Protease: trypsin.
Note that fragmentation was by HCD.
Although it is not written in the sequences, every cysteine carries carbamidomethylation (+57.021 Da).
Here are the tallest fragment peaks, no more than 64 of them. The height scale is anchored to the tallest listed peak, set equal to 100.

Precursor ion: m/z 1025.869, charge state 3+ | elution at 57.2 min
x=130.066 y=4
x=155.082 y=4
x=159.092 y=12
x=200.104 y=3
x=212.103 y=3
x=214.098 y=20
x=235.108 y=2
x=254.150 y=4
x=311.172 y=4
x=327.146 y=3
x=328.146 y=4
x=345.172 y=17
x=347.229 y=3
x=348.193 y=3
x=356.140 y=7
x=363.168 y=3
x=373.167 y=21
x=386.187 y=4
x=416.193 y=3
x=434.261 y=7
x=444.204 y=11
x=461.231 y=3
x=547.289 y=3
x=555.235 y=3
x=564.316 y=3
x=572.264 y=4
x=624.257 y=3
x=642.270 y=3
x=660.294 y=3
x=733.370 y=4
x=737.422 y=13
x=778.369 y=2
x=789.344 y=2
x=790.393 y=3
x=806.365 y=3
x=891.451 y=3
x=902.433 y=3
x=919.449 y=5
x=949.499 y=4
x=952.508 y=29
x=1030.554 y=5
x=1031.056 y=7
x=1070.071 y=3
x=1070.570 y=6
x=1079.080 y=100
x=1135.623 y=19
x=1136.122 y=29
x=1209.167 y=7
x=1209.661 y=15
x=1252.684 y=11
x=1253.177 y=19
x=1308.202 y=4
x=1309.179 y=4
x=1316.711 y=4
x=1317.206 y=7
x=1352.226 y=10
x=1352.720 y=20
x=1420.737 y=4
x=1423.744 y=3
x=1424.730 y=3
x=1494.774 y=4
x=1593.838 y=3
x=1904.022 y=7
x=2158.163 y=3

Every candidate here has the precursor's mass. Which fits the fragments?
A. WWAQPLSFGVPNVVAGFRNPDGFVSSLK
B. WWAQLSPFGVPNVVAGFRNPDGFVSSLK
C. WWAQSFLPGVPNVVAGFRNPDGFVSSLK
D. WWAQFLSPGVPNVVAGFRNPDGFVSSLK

Selected: C, WWAQSFLPGVPNVVAGFRNPDGFVSSLK.

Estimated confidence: 0.99
Matched peaks:
m/z 347.23: y3
m/z 434.26: y4
m/z 737.42: y7
m/z 949.50: y9
m/z 1423.74: y13
m/z 1494.77: y14
m/z 1593.84: y15
m/z 1904.02: y18
m/z 952.51: y18(2+)
m/z 1030.55: y20(2+)
m/z 1079.08: y21(2+)
m/z 1135.62: y22(2+)
m/z 1209.17: y23(2+)
m/z 1252.68: y24(2+)
m/z 1316.71: y25(2+)
m/z 1352.23: y26(2+)
m/z 373.17: b2
m/z 444.20: b3
m/z 572.26: b4
m/z 806.37: b6
m/z 919.45: b7
m/z 1070.07: y21-H2O(2+)
m/z 1070.57: y21-NH3(2+)
m/z 555.24: b4-NH3
m/z 642.27: b5-NH3
m/z 789.34: b6-NH3
m/z 345.17: a2
m/z 778.37: a6
m/z 891.45: a7
m/z 155.08: internal-PG
m/z 200.10: internal-AQ
m/z 212.10: internal-PN
m/z 235.11: internal-SF
m/z 254.15: internal-PGV
m/z 311.17: internal-VPN
m/z 348.19: internal-SFL
m/z 363.17: internal-QSF
m/z 564.32: internal-PGVPNV
m/z 159.09: immonium W
m/z 1031.06: y20(2+) 13C
m/z 1136.12: y22(2+) 13C
m/z 1209.66: y23(2+) 13C
m/z 1253.18: y24(2+) 13C
m/z 1317.21: y25(2+) 13C
m/z 1352.72: y26(2+) 13C